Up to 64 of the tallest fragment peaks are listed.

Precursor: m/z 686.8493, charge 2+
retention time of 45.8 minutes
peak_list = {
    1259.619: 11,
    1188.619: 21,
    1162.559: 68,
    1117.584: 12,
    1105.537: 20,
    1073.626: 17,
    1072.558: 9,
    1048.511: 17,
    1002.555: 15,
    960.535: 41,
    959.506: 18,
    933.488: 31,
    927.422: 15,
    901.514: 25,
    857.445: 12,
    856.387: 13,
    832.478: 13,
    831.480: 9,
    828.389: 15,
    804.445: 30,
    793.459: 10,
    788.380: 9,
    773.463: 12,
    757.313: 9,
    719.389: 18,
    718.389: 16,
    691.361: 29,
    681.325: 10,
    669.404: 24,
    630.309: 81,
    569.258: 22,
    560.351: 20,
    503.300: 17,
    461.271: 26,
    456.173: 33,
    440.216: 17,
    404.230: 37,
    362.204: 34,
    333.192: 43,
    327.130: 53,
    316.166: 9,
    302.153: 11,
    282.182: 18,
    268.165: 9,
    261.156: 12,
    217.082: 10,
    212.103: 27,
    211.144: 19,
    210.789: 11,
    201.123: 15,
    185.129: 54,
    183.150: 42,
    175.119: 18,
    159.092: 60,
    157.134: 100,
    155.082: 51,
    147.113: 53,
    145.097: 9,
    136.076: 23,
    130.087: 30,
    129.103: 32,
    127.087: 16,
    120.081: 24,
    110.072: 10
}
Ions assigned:
m/z 147.113: y1 +K
m/z 333.192: y2 +W
m/z 404.230: y3 +A
m/z 503.300: y4 +V
m/z 691.361: y6 +GM
m/z 804.445: y7 +I
m/z 933.488: y8 +E
m/z 1048.511: y9 +N[Deamidated]
m/z 1105.537: y10 +G
m/z 1162.559: y11 +G
m/z 1259.619: y12 +P
m/z 630.309: y12++
m/z 211.144: b2 +LP
m/z 268.165: b3 +G
m/z 440.216: b5 +GN[Deamidated]
m/z 569.258: b6 +E
m/z 129.103: y1-H2O
m/z 130.087: y1-NH3
m/z 316.166: y2-NH3
m/z 183.150: a2
m/z 127.087: internal-PG-CO
m/z 155.082: internal-PG
m/z 212.103: internal-PGG
m/z 302.153: internal-IGM
m/z 327.130: internal-PGGN[Deamidated]
m/z 456.173: internal-PGGN[Deamidated]E
m/z 159.092: imm. W
Proposed peptides:
- LPGGN[Deamidated]EIGMVAWK [99%]
Monoisotopic mass: 1371.6857 Da
Mass error: -1.2 ppm
Intensity explained: 54%
Bonds covered: 11 of 12
Taxon: Homo sapiens

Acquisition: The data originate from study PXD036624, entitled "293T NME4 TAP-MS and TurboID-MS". Material from Homo sapiens was analysed. Conditions of this sample: strain: HEK293T; material: cells; treatment: bait: NME4. Protease: trypsin. Setup: Q Exactive HF, HCD.